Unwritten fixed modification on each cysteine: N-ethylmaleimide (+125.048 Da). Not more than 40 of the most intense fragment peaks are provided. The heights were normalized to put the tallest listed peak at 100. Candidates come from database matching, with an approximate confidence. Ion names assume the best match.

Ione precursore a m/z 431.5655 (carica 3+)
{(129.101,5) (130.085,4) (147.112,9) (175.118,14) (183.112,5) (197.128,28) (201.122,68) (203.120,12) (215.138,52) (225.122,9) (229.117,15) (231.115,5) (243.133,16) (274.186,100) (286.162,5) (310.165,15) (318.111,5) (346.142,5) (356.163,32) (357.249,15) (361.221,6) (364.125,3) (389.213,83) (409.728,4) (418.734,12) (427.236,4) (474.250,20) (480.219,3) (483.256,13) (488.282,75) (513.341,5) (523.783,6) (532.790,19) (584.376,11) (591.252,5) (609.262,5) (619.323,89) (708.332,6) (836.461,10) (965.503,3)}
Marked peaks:
- 201.122: a2
- 474.250: y9-H2O++
- 532.790: y10++
- 229.117: b2
- 357.249: y3
- 483.256: y9++
- 418.734: y8++
- 584.376: y6
- 836.461: y8
- 147.112: y1
- 361.221: y7++
- 523.783: y10-H2O++
- 129.101: y1-H2O
- 513.341: y5
- 130.085: y1-NH3
- 409.728: y8-H2O++
- 965.503: y9
Peptide: DLVEDHAGVPLK - firm
PTMs: none | Intensity explained: 28% | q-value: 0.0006 | Order not fixed by the main ion series: D1-L2, G8-V9, P10-L11

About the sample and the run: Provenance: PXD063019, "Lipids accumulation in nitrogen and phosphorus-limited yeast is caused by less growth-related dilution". Species in the dataset: Yarrowia lipolytica and Rhodotorula toruloides. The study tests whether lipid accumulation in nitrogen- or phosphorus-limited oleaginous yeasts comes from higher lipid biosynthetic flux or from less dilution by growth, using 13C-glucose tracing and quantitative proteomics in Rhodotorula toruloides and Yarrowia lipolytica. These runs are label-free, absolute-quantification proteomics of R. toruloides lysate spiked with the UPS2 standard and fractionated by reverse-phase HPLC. Conditions of this sample: strain: IFO0880; material: cells; method: label-free data-dependent acquisition, Orbitrap Fusion Lumos. Proteins were subjected to digestion with trypsin. The fragmentation method was HCD.